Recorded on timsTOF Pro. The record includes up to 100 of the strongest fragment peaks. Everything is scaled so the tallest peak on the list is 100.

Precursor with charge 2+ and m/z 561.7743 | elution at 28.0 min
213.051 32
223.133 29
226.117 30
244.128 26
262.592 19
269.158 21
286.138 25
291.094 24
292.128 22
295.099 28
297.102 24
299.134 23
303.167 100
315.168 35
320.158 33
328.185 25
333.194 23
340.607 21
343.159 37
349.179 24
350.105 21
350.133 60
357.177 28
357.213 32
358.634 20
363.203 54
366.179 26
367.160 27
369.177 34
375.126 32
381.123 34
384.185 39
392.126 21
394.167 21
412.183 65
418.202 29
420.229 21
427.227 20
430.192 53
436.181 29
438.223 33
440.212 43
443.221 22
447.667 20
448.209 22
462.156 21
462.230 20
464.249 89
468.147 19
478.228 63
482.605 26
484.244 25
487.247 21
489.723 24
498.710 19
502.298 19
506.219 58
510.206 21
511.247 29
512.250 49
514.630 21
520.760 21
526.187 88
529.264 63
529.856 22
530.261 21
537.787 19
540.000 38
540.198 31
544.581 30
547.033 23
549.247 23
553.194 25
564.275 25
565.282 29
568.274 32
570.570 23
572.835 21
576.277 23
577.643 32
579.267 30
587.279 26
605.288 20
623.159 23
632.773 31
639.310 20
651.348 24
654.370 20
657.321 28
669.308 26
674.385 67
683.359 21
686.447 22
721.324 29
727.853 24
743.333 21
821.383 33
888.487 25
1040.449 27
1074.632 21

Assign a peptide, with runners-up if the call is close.
- GSVADVAGYVGQ (99%)

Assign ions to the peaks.
303.167 y3; 244.128 b3; 315.168 b4; 430.192 b5; 529.264 b6; 657.321 b8; 286.138 y3-17; 506.219 y5-17; 226.117 b3-18; 412.183 b5-18; 511.247 b6-18; 639.310 b8-18

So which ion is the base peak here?
m/z 303.167 = y3; the last 3 residues (VGQ), charge 1+.